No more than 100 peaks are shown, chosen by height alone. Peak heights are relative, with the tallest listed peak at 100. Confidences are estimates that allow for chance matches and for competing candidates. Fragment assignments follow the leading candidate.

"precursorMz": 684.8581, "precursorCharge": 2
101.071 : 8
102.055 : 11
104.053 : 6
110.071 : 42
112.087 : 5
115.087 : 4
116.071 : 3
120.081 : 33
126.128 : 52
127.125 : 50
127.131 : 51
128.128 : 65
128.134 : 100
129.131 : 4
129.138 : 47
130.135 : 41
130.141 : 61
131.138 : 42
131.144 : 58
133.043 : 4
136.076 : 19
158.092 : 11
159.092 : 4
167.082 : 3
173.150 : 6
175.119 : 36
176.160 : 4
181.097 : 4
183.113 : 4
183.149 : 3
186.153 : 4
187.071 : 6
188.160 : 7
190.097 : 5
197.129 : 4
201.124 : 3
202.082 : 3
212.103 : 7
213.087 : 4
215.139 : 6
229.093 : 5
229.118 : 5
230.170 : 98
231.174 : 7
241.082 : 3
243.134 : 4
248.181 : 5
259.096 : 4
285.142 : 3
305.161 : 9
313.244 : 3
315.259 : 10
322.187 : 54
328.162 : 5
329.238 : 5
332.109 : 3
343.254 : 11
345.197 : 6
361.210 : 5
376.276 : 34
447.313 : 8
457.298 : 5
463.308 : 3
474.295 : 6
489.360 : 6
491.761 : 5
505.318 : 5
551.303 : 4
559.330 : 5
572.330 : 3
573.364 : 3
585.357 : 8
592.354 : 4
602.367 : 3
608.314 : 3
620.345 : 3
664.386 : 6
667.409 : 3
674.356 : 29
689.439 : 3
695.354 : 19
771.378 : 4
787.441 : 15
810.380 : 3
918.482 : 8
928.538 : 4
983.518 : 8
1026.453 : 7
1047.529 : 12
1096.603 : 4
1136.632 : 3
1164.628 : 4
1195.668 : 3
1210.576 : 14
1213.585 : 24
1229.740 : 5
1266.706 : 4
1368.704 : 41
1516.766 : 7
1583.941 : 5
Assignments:
175.119	y1 +R
322.187	y2 +F
695.354	y5 +LME
810.380	y6 +D
1026.453	y8 +SE
343.254	b1 +[TMT6plex]-L
559.330	b3 +SE
674.356	b4 +D
787.441	b5 +L
918.482	b6 +M
1047.529	b7 +E
158.092	y1-NH3
305.161	y2-NH3
315.259	a1
1368.704	precursor
332.109	internal SED
102.055	Imm-E
104.053	Imm-M
112.087	Imm-R-NH3
120.081	Imm-F
230.170	intact tag
126.128	tag reporter
127.125	tag reporter
127.131	tag reporter
128.128	tag reporter
128.134	tag reporter
129.131	tag reporter
129.138	tag reporter
130.135	tag reporter
130.141	tag reporter
131.138	tag reporter
131.144	tag reporter
231.174	intact tag+i
What it could be:
- [TMT6plex]-LSEDLMEFR: 0.99
Molecular formula: C57[13C]4H98N13[15N]O19S
Backbone bonds with an ion: 7 of 8
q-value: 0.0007
Order not shown by the fragments: S2-E3

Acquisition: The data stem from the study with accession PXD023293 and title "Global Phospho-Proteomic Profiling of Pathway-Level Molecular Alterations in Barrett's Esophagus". The specimen is from Homo sapiens. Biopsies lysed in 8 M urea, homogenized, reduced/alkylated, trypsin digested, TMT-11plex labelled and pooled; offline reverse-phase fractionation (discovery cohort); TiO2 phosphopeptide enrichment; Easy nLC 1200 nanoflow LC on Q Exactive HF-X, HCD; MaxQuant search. Sample conditions: material: esophageal biopsy; multiplexed: Barrett's esophagus, paired adjacent normal and non-Barrett's control biopsies. The digestion used trypsin. Which instrument? Q Exactive HF-X. Fragment peaks have been charge-reduced to 1+ wherever their charge could be determined.